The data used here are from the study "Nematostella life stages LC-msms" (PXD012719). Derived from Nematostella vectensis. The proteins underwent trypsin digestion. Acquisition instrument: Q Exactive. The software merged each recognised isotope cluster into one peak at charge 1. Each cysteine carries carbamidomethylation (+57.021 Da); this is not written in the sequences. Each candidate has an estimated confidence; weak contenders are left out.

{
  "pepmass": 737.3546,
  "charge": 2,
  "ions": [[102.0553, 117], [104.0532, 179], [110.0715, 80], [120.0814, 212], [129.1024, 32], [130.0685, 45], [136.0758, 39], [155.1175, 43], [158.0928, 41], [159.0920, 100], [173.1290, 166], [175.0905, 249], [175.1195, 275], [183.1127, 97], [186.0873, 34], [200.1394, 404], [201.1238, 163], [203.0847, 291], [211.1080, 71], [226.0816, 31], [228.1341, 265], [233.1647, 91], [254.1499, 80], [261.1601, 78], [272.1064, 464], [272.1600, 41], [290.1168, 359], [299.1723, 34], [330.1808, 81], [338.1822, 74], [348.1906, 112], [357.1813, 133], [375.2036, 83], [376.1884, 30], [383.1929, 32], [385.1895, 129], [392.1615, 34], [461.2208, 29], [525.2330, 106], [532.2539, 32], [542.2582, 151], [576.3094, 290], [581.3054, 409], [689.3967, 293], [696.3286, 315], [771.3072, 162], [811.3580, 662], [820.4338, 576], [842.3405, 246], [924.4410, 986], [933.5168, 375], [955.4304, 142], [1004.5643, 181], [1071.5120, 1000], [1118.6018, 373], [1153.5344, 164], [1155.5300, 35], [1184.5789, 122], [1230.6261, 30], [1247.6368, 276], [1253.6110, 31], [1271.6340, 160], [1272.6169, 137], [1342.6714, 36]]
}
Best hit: MASLFLDDGSVYR
Certainty: secure, 99%
PTMs: none | Formula: C65H100N16O21S | Mass error: -1.6 ppm | Cleavages seen: 10 of 12 | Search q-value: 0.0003 | Protein's organism: Nematostella vectensis | Order not fixed by the main ion series: G9-V11
Assignments:
104.0532 immonium M
120.0814 immonium F
136.0758 immonium Y
158.0928 y_1-NH3
173.1290 internal-SL-CO
175.0905 a_2
175.1195 y_1
183.1127 internal-SL-H2O
201.1238 internal-SL
203.0847 b_2
233.1647 internal-LF-CO
254.1499 internal-ASL-H2O
261.1601 internal-LF
272.1064 b_3-H2O
272.1600 internal-ASL
290.1168 b_3
330.1808 internal-SLF-H2O
338.1822 y_2
348.1906 internal-SLF
376.1884 internal-FLD
385.1895 b_4-H2O
532.2539 b_5-H2O
581.3054 y_5
696.3286 y_6
811.3580 y_7
924.4410 y_8
1071.5120 y_9
1253.6110 y_11-H2O
1271.6340 y_11
1342.6714 y_12